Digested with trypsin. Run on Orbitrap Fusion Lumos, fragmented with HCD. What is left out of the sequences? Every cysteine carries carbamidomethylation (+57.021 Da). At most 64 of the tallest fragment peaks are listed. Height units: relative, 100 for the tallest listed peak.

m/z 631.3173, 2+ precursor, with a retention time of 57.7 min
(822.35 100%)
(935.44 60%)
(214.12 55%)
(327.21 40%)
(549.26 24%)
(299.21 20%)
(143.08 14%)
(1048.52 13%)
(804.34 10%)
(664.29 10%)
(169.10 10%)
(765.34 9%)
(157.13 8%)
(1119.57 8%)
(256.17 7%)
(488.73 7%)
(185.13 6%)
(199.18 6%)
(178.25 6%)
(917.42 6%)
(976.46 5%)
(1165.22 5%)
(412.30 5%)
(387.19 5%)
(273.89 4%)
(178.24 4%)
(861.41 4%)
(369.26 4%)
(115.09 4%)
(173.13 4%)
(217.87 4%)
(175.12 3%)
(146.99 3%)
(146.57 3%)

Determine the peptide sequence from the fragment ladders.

The 2+ precursor ion, m/z 631.3173, has neutral mass 1260.620 Da.

From a start of water plus a proton (19.018), the y ions read from the C-terminal end:
y ion 549.26: +530.24 = an unread stretch
y ion 664.29: +115.03 = D
y ion 765.34: +101.05 = T
y ion 822.35: +57.01 = G
y ion 935.44: +113.09 = L/I
y ion 1048.52: +113.08 = L/I
y ion 1119.57: +71.05 = A
Remainder from the last y ion to MH+: 142.06 = maybe A + A

Starting from a proton (1.007), the b series reads from the N-terminus:
b2 143.08: +142.07 = maybe A + A
b3 214.12: +71.04 = A
b4 327.21: +113.09 = L/I

These steps get as far as [142.07 Da]ALLGTD[530.24 Da], leaving the gaps open. Leu and Ile weigh the same, so both are written L.

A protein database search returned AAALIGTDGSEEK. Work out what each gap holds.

142.07 = AA (calculated 142.074)
530.24 = GSEEK (calculated 530.234)
Its calculated mass is 1260.620 Da, and the precursor gives 1260.620.

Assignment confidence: 0.99
Peak labels: a2 115.09 | b2 143.08 | int AL-CO 157.13 | int AL 185.13 | b3 214.12 | int AAL 256.17 | a4 299.21 | b4 327.21 | y3-H2O 387.19 | y5 549.26 | y6 664.29 | y7 765.34 | y8-H2O 804.34 | y8 822.35 | y9-H2O 917.42 | y9 935.44 | y10 1048.52 | y11 1119.57